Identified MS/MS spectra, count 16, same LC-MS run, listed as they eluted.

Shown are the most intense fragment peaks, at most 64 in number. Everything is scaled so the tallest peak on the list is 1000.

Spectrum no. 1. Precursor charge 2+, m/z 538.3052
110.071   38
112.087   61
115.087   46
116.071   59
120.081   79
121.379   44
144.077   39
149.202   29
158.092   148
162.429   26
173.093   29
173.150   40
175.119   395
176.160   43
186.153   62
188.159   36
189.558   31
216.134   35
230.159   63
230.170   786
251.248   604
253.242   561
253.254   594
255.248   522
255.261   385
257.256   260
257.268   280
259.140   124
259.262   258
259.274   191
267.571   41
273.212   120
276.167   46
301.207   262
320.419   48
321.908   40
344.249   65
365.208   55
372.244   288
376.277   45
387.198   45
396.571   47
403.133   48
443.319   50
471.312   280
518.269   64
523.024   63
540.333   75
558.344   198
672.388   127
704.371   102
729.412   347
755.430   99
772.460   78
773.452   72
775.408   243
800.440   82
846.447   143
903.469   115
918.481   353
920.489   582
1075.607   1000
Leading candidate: (tmt)-AAVSNGATR (99%)
Matched peaks: 112.087 (imm. R-NH3), 158.092 (y1-NH3), 175.119 (y1), 230.170 (cleaved tag), 259.140 (y2-NH3), 273.212 (a1), 276.167 (y2), 301.207 (b1), 344.249 (a2), 372.244 (b2), 387.198 (y4-NH3), 443.319 (a3), 471.312 (b3), 518.269 (y5), 540.333 (b4-H2O), 558.344 (b4), 672.388 (b5), 704.371 (y7), 729.412 (b6), 775.408 (y8), 800.440 (b7), 1075.607 (p)

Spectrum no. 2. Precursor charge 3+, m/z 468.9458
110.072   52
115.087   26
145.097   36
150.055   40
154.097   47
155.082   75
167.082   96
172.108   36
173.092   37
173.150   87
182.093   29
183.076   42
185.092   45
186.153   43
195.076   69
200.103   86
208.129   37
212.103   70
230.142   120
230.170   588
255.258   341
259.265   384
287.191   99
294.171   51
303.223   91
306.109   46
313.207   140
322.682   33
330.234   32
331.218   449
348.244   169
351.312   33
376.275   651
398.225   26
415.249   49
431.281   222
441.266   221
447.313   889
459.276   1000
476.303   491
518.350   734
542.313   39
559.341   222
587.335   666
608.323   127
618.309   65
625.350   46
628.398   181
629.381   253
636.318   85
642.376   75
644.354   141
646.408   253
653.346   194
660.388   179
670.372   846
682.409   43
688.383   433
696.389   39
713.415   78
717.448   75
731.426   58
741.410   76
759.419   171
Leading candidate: (tmt)-TQQTAQAAK(tmt) (99%)
Matched peaks: 145.097 (TA-CO internal), 155.082 (TA-H2O internal), 172.108 (AQ-CO internal), 173.092 (TA internal), 200.103 (AQ internal), 230.170 (cleaved tag), 303.223 (a1), 331.218 (b1), 376.275 (y1), 431.281 (a2), 441.266 (b2-H2O), 447.313 (y2), 459.276 (b2), 518.350 (y3), 559.341 (a3), 587.335 (b3), 628.398 (y4-H2O), 629.381 (y4-NH3), 646.408 (y4), 660.388 (a4), 670.372 (b4-H2O), 688.383 (b4), 717.448 (y5), 731.426 (a5), 741.410 (b5-H2O), 759.419 (b5)

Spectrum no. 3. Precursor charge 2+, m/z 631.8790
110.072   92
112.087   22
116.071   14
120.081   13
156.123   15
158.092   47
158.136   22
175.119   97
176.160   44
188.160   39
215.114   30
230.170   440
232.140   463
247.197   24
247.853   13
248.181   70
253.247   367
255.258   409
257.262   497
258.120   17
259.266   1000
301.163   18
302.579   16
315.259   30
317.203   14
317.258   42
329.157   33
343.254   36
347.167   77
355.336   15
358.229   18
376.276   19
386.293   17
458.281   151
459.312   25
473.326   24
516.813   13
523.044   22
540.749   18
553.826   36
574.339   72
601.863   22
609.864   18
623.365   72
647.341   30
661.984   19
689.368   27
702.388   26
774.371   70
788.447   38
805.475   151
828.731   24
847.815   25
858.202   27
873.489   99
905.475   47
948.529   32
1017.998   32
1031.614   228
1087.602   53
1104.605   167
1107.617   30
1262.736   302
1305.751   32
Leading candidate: (tmt)-IDTK(tmt)DGR (95%)
Matched peaks: 112.087 (imm. R-NH3), 158.092 (y1-NH3), 175.119 (y1), 215.114 (y2-NH3), 230.170 (cleaved tag), 232.140 (y2), 315.259 (a1), 329.157 (y3-H2O), 343.254 (b1), 347.167 (y3), 458.281 (b2), 574.339 (DTK(tmt) internal), 623.365 (p-NH3²⁺), 689.368 (DTK(tmt)D internal), 788.447 (y5-NH3), 805.475 (y5), 1031.614 (b5)

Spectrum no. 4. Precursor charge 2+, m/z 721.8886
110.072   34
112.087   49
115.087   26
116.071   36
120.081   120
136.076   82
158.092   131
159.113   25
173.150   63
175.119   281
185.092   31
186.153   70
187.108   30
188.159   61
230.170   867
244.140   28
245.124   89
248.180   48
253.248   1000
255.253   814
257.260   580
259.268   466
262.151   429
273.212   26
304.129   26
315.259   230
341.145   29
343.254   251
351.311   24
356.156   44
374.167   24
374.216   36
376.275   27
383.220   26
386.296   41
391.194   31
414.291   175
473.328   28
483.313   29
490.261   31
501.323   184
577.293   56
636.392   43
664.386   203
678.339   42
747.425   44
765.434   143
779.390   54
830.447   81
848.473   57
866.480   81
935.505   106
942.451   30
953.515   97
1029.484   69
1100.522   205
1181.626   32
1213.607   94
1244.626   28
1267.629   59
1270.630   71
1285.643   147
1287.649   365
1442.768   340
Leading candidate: (tmt)-LASYTTSVESR (99%)
Matched peaks: 112.087 (imm. R-NH3), 136.076 (imm. Y), 158.092 (y1-NH3), 175.119 (y1), 230.170 (cleaved tag), 244.140 (y2-H2O), 245.124 (y2-NH3), 262.151 (y2), 315.259 (a1), 343.254 (b1), 374.167 (y3-NH3), 386.296 (a2), 391.194 (y3), 414.291 (b2), 473.328 (a3), 483.313 (b3-H2O), 490.261 (y4), 501.323 (b3), 577.293 (y5), 636.392 (a4), 664.386 (b4), 678.339 (y6), 747.425 (b5-H2O), 765.434 (b5), 779.390 (y7), 848.473 (b6-H2O), 866.480 (b6), 935.505 (b7-H2O), 942.451 (y8), 953.515 (b7), 1029.484 (y9), 1100.522 (y10), 1181.626 (b9), 1442.768 (p)

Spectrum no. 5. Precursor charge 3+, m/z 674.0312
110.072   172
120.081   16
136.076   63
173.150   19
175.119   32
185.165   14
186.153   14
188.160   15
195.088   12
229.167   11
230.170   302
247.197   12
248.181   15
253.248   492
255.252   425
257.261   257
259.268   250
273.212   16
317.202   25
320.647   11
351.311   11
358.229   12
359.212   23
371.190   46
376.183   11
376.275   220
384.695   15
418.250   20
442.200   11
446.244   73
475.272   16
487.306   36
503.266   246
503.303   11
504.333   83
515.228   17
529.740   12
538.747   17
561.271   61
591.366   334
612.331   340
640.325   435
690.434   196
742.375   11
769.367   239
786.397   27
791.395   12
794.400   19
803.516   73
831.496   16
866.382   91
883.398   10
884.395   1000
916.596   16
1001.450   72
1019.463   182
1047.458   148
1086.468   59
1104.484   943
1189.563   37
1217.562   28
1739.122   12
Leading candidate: (tmt)-SEGHEDYGLLVSQK(tmt) (99%)
Matched peaks: 110.072 (imm. H), 136.076 (imm. Y), 195.088 (GH internal), 230.170 (cleaved tag), 317.202 (b1), 376.183 (b5-H2O²⁺), 376.275 (y1), 418.250 (a2), 446.244 (b2), 475.272 (a3), 503.266 (b3), 504.333 (y2), 515.228 (b7-H2O²⁺), 591.366 (y3), 612.331 (a4), 640.325 (b4), 690.434 (y4), 769.367 (b5), 803.516 (y5), 866.382 (b6-H2O), 884.395 (b6), 916.596 (y6), 1019.463 (a7), 1047.458 (b7), 1086.468 (b8-H2O), 1104.484 (b8), 1189.563 (a9), 1217.562 (b9)

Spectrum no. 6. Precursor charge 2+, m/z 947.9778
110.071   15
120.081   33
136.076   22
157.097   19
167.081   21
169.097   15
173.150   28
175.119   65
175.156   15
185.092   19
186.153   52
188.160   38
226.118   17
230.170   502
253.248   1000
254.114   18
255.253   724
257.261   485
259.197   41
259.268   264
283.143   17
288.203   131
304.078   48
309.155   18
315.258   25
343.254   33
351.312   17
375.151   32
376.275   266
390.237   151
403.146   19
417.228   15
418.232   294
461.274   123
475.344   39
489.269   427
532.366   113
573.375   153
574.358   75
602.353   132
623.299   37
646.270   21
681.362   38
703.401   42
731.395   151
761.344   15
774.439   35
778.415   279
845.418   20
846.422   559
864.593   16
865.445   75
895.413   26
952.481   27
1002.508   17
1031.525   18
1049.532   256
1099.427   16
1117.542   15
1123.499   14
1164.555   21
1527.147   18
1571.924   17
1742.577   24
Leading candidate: [+229.1629]-GMAIEDPSSPC[+45.9877]GVK[+229.1629] (90%)
Matched peaks: 157.097 (GV internal), 167.081 (PS-H2O internal), 185.092 (PS internal), 230.170 (cleaved tag), 259.197 (a1), 304.078 (PC[+45.9877]G internal), 376.275 (y1), 390.237 (a2), 403.146 (PC[+45.9877]GV internal), 418.232 (b2), 461.274 (a3), 475.344 (y2), 489.269 (b3), 532.366 (y3), 574.358 (a4), 602.353 (b4), 681.362 (y4), 703.401 (a5), 731.395 (b5), 778.415 (y5), 846.422 (b6), 865.445 (y6), 952.481 (y7), 1031.525 (y8-H2O), 1049.532 (y8), 1117.542 (b9), 1164.555 (y9)

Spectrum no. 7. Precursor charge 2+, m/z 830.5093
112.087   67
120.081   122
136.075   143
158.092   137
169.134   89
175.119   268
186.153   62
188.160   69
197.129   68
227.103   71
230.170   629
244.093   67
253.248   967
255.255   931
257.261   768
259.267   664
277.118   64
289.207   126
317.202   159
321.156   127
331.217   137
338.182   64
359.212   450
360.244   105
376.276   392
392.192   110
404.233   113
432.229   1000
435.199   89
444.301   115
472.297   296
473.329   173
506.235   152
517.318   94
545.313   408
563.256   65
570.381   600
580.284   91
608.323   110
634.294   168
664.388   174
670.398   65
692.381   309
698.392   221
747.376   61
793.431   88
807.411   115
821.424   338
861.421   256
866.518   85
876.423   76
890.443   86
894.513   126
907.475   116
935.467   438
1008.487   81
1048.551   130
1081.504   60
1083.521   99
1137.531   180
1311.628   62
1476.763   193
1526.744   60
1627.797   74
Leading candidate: (tmt)-ELPEPVPVPPK(tmt) (99%)
Matched peaks: 230.170 (cleaved tag), 331.217 (a1), 359.212 (b1), 376.276 (y1), 444.301 (a2), 472.297 (b2), 473.329 (y2), 570.381 (y3), 670.398 (a4), 698.392 (b4), 866.518 (a6), 894.513 (b6)

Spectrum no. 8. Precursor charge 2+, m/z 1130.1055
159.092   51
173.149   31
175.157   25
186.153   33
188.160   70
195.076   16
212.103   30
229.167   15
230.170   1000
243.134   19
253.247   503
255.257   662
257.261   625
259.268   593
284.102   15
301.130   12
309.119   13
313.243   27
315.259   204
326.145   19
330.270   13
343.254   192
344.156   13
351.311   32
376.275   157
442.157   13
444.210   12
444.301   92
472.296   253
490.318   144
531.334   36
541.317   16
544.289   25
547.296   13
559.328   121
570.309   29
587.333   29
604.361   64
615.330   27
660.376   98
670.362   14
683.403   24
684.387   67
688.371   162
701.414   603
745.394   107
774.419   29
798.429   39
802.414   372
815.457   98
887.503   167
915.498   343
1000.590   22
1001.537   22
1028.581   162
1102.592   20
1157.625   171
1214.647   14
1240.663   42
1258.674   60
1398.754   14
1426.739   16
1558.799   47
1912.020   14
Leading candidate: (tmt)-IESEGGLIETWNPNNK(tmt) (99%)
Matched peaks: 159.092 (imm. W), 212.103 (NP internal), 230.170 (cleaved tag), 243.134 (IE internal), 301.130 (WN internal), 315.259 (a1), 326.145 (NPN internal), 343.254 (b1), 376.275 (y1), 444.301 (a2), 472.296 (b2), 490.318 (y2), 531.334 (a3), 541.317 (b3-H2O), 559.328 (b3), 587.333 (y3-NH3), 604.361 (y3), 660.376 (a4), 670.362 (b4-H2O), 683.403 (y4-H2O), 684.387 (y4-NH3), 688.371 (b4), 701.414 (y4), 745.394 (b5), 774.419 (a6), 798.429 (y5-NH3), 802.414 (b6), 815.457 (y5), 887.503 (a7), 915.498 (b7), 1000.590 (a8), 1001.537 (y6), 1028.581 (b8), 1102.592 (y7), 1157.625 (b9), 1240.663 (b10-H2O), 1258.674 (b10), 1426.739 (b11-H2O), 1558.799 (b12)

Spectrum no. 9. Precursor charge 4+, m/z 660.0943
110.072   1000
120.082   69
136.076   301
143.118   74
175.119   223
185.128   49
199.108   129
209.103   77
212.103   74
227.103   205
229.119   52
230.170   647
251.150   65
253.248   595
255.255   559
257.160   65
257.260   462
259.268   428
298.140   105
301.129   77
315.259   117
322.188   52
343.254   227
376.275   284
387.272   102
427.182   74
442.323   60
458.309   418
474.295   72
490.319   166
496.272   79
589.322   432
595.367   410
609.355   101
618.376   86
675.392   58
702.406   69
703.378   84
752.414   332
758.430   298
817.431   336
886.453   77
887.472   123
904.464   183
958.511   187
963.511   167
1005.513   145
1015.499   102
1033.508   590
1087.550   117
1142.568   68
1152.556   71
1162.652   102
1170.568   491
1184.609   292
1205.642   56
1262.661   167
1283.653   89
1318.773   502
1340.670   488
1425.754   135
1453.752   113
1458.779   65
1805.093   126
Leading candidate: (tmt)-LMDIDSEHLGIPEAEYHAIVR (99%)
Matched peaks: 110.072 (imm. H), 136.076 (imm. Y), 175.119 (y1), 185.128 (AI internal), 199.108 (PE-CO internal), 209.103 (HA internal), 227.103 (PE internal), 229.119 (DI internal), 230.170 (cleaved tag), 251.150 (HL internal), 257.160 (y2-NH3), 298.140 (PEA internal), 301.129 (YH internal), 315.259 (a1), 322.188 (HAI internal), 343.254 (b1), 387.272 (y3), 427.182 (PEAE internal), 458.309 (y4), 474.295 (b2), 589.322 (b3), 595.367 (y5), 702.406 (b4), 758.430 (y6), 817.431 (b5), 886.453 (b6-H2O), 887.472 (y7), 904.464 (b6), 958.511 (y8), 1005.513 (a7), 1015.499 (b7-H2O), 1033.508 (b7), 1087.550 (y9), 1142.568 (a8), 1152.556 (b8-H2O), 1170.568 (b8), 1184.609 (y10), 1283.653 (b9), 1340.670 (b10), 1425.754 (a11), 1453.752 (b11)

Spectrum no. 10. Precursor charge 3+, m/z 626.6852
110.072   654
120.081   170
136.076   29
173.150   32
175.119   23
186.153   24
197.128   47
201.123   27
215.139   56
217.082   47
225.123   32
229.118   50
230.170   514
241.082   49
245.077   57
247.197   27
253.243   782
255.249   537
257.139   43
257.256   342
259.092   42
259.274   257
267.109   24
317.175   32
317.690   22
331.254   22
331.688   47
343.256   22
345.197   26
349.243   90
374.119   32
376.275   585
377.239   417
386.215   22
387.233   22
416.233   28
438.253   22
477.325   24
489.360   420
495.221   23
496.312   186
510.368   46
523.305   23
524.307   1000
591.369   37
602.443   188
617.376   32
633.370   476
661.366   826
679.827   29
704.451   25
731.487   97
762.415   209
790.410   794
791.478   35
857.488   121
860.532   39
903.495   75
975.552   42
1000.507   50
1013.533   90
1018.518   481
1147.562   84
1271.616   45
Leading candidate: (tmt)-FFHELDEELLK(tmt) (99%)
Matched peaks: 110.072 (imm. H), 120.081 (imm. F), 201.123 (LD-CO internal), 217.082 (DE-CO internal), 229.118 (LD internal), 230.170 (cleaved tag), 241.082 (EE-H2O internal), 245.077 (DE internal), 259.092 (EE internal), 267.109 (HE internal), 349.243 (a1), 374.119 (DEE internal), 376.275 (y1), 377.239 (b1), 489.360 (y2), 495.221 (HELD internal), 496.312 (a2), 524.307 (b2), 602.443 (y3), 633.370 (a3), 661.366 (b3), 731.487 (y4), 762.415 (a4), 790.410 (b4), 860.532 (y5), 903.495 (b5), 975.552 (y6), 1000.507 (b6-H2O), 1018.518 (b6), 1147.562 (b7)

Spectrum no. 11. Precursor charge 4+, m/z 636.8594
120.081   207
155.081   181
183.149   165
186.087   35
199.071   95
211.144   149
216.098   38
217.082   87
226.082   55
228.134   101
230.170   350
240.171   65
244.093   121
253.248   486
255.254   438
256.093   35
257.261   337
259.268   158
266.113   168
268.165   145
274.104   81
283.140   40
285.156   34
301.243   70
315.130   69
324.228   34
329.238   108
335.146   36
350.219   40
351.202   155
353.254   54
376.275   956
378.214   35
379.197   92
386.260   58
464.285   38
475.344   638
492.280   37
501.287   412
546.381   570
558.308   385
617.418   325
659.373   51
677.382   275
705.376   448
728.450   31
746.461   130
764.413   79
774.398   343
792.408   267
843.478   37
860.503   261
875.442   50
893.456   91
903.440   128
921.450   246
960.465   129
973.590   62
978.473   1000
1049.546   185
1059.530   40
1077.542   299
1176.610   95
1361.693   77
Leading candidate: (tmt)-VGDGFSEGVVQGPLINEAAVK(tmt) (99%)
Matched peaks: 120.081 (imm. F), 155.081 (GP internal), 183.149 (PL-CO internal), 186.087 (QG internal), 199.071 (SE-H2O internal), 211.144 (PL internal), 216.098 (NE-CO internal), 217.082 (SE internal), 226.082 (NE-H2O internal), 228.134 (VQ internal), 230.170 (cleaved tag), 244.093 (NE internal), 256.093 (SEG-H2O internal), 268.165 (GPL internal), 274.104 (SEG internal), 283.140 (QGP internal), 285.156 (VQG internal), 301.243 (a1), 315.130 (NEA internal), 324.228 (PLI internal), 329.238 (b1), 376.275 (y1), 386.260 (b2), 475.344 (y2), 501.287 (b3), 546.381 (y3), 558.308 (b4), 617.418 (y4), 677.382 (a5), 705.376 (b5), 728.450 (y5-H2O), 746.461 (y5), 764.413 (a6), 774.398 (b6-H2O), 792.408 (b6), 843.478 (y6-NH3), 860.503 (y6), 893.456 (a7), 903.440 (b7-H2O), 921.450 (b7), 960.465 (b8-H2O), 973.590 (y7), 978.473 (b8), 1049.546 (a9), 1059.530 (b9-H2O), 1077.542 (b9), 1176.610 (b10), 1361.693 (b12)

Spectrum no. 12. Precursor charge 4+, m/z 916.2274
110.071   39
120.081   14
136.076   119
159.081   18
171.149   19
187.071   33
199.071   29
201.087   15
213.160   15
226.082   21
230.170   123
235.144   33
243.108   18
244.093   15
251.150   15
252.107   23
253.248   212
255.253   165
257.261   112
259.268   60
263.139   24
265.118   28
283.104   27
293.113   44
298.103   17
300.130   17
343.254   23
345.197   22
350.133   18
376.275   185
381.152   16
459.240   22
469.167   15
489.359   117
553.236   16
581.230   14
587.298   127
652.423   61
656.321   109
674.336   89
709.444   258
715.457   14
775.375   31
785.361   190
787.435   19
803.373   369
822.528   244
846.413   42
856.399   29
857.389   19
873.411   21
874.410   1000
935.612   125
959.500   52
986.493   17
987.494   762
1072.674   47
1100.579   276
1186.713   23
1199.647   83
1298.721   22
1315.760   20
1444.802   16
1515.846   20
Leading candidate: (tmt)-DNQSEALIVVYEGEGNQAAEENHLLGYLK(tmt) (99%)
Matched peaks: 110.071 (imm. H), 136.076 (imm. Y), 187.071 (EG internal), 201.087 (EA internal), 213.160 (IV internal), 226.082 (EN-H2O internal), 230.170 (cleaved tag), 235.144 (VY-CO internal), 243.108 (NQ internal), 244.093 (EN internal), 251.150 (HL internal), 252.107 (NH internal), 263.139 (VY internal), 265.118 (YE-CO internal), 293.113 (YE internal), 300.130 (GNQ internal), 345.197 (b1), 350.133 (YEG internal), 376.275 (y1), 381.152 (ENH internal), 459.240 (b2), 489.359 (y2), 587.298 (b3), 652.423 (y3), 656.321 (b4-H2O), 674.336 (b4), 709.444 (y4), 775.375 (a5), 785.361 (b5-H2O), 803.373 (b5), 822.528 (y5), 846.413 (a6), 856.399 (b6-H2O), 857.389 (b6-NH3), 874.410 (b6), 935.612 (y6), 959.500 (a7), 987.494 (b7), 1072.674 (y7), 1100.579 (b8), 1186.713 (y8), 1199.647 (b9), 1298.721 (b10), 1315.760 (y9), 1444.802 (y10), 1515.846 (y11)

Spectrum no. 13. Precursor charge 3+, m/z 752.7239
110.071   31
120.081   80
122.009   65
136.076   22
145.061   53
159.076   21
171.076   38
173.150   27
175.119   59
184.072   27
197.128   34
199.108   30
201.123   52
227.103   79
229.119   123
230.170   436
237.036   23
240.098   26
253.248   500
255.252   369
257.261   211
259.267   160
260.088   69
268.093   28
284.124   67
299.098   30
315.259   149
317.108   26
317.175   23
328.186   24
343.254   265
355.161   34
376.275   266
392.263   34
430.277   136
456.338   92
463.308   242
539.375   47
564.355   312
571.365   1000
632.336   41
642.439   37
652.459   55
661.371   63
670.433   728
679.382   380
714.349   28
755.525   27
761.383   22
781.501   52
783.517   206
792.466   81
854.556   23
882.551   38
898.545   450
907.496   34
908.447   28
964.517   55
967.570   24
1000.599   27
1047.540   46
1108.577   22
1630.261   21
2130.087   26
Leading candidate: [+229.1629]-ILDVIDC[+45.9877]TGSGDIDTSK[+229.1629] (90%)
Matched peaks: 145.061 (GS internal), 159.076 (TG internal), 201.123 (LD-CO internal), 229.119 (LD internal), 230.170 (cleaved tag), 260.088 (SGD internal), 315.259 (a1), 317.108 (GSGD internal), 328.186 (LDV internal), 343.254 (b1), 376.275 (y1), 456.338 (b2), 463.308 (y2), 564.355 (y3), 571.365 (b3), 642.439 (a4), 661.371 (y4-H2O), 670.433 (b4), 679.382 (y4), 755.525 (a5), 783.517 (b5), 792.466 (y5), 898.545 (b6), 907.496 (y6), 964.517 (y7), 1047.540 (b7), 1108.577 (y9)

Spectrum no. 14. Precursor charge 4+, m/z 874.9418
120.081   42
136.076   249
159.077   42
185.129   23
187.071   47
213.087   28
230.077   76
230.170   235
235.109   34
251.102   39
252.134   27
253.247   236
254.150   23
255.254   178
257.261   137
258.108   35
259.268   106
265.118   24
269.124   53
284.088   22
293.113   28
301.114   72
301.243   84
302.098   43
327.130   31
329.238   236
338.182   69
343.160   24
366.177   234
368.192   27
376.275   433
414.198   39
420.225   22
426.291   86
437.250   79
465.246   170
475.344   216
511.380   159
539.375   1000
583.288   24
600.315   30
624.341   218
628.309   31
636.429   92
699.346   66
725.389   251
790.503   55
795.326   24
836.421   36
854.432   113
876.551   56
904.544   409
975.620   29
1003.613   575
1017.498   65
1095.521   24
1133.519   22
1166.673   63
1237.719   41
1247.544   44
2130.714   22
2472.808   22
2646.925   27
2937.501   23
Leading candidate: [+229.1629]-VPIPPGNVYAINDALSAEGAADDYETC[+45.9877]VK[+229.1629] (90%)
Matched peaks: 136.076 (imm. Y), 159.077 (SA internal), 185.129 (AI internal), 187.071 (DA internal), 230.077 (ND internal), 230.170 (cleaved tag), 235.109 (YA internal), 252.134 (PPG internal), 258.108 (AEG internal), 265.118 (YE-CO internal), 269.124 (PGN internal), 293.113 (YE internal), 301.114 (NDA internal), 301.243 (a1), 302.098 (ADD internal), 329.238 (b1), 343.160 (IND internal), 366.177 (PPGN internal), 368.192 (PGNV internal), 376.275 (y1), 414.198 (AIND internal), 426.291 (b2), 465.246 (PPGNV internal), 475.344 (y2), 511.380 (a3), 539.375 (b3), 624.341 (y3), 628.309 (PPGNVY internal), 636.429 (b4), 725.389 (y4), 790.503 (b6), 836.421 (y5-H2O), 854.432 (y5), 876.551 (a7), 904.544 (b7), 975.620 (a8), 1003.613 (b8), 1017.498 (y6), 1166.673 (b9), 1237.719 (b10), 1247.544 (y8)

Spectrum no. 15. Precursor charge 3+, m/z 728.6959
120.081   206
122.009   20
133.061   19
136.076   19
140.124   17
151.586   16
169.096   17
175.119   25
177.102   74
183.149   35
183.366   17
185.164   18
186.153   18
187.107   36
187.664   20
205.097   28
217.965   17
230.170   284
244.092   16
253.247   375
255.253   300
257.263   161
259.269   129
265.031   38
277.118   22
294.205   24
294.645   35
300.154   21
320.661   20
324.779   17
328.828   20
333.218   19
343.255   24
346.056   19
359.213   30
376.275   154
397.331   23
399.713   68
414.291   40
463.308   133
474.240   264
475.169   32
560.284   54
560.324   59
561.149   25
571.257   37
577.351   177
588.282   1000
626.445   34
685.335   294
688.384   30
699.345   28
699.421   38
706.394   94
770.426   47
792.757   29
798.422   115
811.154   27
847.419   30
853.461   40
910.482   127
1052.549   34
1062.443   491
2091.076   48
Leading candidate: [+229.1629]-EDNPLC[+45.9877]DVLGFENSK[+229.1629] (90%)
Matched peaks: 120.081 (imm. F), 177.102 (GF-CO internal), 205.097 (GF internal), 230.170 (cleaved tag), 244.092 (EN internal), 265.031 (C[+45.9877]D internal), 277.118 (FE internal), 359.213 (b1), 376.275 (y1), 463.308 (y2), 474.240 (b2), 475.169 (PLC[+45.9877]D internal), 560.284 (a3), 560.324 (y3-NH3), 571.257 (b3-NH3), 577.351 (y3), 588.282 (b3), 685.335 (b4), 688.384 (y4-H2O), 706.394 (y4), 770.426 (a5), 798.422 (b5), 853.461 (y5), 910.482 (y6), 1062.443 (b7)

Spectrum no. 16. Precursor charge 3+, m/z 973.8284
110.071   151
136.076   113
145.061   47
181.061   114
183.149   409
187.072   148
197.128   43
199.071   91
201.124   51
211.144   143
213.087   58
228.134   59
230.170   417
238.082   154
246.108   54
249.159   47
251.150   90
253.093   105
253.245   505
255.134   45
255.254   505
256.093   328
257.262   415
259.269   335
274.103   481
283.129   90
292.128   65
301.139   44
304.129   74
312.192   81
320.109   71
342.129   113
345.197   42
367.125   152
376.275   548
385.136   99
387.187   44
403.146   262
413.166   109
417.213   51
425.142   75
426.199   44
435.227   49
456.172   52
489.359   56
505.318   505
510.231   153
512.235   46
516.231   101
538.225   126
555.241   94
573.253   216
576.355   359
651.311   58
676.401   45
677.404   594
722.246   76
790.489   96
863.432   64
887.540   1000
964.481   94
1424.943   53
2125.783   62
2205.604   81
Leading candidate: [+42.0106]-SSGELGC[+45.9877]IYASLILHDDGIPITAEK[+229.1629] (90%)
Matched peaks: 110.071 (imm. H), 136.076 (imm. Y), 145.061 (SG internal), 183.149 (IP-CO internal), 187.072 (GE internal), 199.071 (b2-H2O), 201.124 (SL internal), 211.144 (IP internal), 230.170 (cleaved tag), 246.108 (a3), 251.150 (LH internal), 253.093 (HD internal), 256.093 (b3-H2O), 274.103 (b3), 312.192 (PIT internal), 320.109 (LGC[+45.9877] internal), 376.275 (y1), 385.136 (b4-H2O), 387.187 (SGEL internal), 403.146 (b4), 425.142 (HDDG internal), 435.227 (IYAS internal), 505.318 (y2), 516.231 (b5), 555.241 (b6-H2O), 573.253 (b6), 576.355 (y3), 677.404 (y4), 722.246 (b7), 790.489 (y5), 887.540 (y6)

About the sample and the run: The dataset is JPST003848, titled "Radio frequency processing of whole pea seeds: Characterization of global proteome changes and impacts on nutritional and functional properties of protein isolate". The sample originates from Lathyrus oleraceus subsp. oleraceus. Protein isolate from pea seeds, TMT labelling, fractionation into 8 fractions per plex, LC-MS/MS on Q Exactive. Conditions of this sample: material: seed protein isolate. Protease for the digest: trypsin. Source instrument: Q Exactive.